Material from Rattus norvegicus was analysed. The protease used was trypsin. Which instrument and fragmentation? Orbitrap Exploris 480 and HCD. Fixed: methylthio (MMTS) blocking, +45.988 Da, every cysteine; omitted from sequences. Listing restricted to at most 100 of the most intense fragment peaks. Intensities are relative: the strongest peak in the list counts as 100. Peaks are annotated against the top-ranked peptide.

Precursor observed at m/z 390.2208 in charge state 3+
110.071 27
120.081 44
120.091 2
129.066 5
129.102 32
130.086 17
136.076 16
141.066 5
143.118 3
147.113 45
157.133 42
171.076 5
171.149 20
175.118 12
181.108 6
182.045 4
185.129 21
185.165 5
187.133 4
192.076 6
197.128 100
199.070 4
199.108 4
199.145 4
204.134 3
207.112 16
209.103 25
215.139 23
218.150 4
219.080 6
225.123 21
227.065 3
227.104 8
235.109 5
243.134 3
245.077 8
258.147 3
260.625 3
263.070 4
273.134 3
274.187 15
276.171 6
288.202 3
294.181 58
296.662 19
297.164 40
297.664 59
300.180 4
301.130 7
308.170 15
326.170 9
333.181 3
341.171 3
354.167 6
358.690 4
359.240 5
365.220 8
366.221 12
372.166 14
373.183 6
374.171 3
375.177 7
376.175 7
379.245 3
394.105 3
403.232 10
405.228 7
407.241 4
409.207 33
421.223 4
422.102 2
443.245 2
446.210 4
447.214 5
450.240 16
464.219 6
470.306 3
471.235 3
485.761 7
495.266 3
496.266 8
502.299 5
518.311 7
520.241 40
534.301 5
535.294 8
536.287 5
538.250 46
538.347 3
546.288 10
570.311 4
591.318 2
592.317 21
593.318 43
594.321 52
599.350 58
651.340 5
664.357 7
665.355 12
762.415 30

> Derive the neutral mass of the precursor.
Take the m/z, subtract 1.00728, multiply what remains by 3, and you get 1167.641 Da.

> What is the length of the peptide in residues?
10 residues long.

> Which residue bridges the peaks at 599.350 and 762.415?
The spacing of 163.065 matches tyrosine (Y), whose residue mass is 163.063.

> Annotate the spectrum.
y1 at 175.118, y2 at 274.187, y3 at 403.232, y4 at 502.299, y5 at 599.350, y5^2+ at 300.180, y6 at 762.415, y7^2+ at 450.240, y8^2+ at 485.761, y9^2+ at 535.294, b2 at 199.145, b4 at 407.241, b5 at 570.311, a2 at 171.149, a4 at 379.245, imm H at 110.071, imm Y at 136.076

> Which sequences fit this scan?
VVAHYPVEVR 99%

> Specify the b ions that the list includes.
b2, b4 and b5.